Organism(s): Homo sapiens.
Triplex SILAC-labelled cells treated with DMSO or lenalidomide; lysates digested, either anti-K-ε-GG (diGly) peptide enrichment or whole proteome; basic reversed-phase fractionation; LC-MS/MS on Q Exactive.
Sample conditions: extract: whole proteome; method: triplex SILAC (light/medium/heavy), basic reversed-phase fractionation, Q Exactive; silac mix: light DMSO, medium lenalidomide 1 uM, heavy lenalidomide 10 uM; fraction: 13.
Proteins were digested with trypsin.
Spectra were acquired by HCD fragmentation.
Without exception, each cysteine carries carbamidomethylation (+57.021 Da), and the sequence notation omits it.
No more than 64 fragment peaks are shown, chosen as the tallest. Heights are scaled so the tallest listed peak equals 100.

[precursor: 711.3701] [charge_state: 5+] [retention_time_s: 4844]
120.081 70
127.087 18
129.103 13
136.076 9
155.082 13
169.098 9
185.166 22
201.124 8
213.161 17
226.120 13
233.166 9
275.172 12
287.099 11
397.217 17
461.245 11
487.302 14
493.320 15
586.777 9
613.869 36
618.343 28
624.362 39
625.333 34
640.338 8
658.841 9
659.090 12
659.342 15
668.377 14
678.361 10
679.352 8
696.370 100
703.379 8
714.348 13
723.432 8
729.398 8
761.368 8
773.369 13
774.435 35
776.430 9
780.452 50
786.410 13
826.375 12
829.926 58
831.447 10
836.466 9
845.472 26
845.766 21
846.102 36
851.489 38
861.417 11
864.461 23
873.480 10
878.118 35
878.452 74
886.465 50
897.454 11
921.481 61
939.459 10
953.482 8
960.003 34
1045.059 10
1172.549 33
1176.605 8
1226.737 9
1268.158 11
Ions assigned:
275.172 → y3
703.379 → y6
873.480 → y8
1226.737 → y11
613.869 → y11(2+)
786.410 → y14(2+)
829.926 → y15(2+)
886.465 → y16(2+)
960.003 → y17(2+)
640.338 → y17(3+)
1045.059 → y19(2+)
1268.158 → y23(2+)
845.766 → y23(3+)
878.118 → y24(3+)
625.333 → b5
696.370 → b6
397.217 → b7(2+)
864.461 → b8
921.481 → b9
461.245 → b9(2+)
761.368 → b15(2+)
129.103 → y1-18
678.361 → b6-18
668.377 → a6
836.466 → a8
127.087 → int GP-28
155.082 → int GP
169.098 → int AP
201.124 → int LS
226.120 → int PAG
120.081 → immonium F
846.102 → y23(3+)+i
878.452 → y24(3+)+i
First choice: ERIPEAPAGPPSDFGLFLSDDDPKKGIWLEAGK (99%)
Formula: C162H246N40O50
Theoretical neutral mass: 3551.7936 Da
Explained intensity: 62%
Source protein: Talin-1 (TLN1, Q9Y490)
Protein positions: 34-66
Organism: Homo sapiens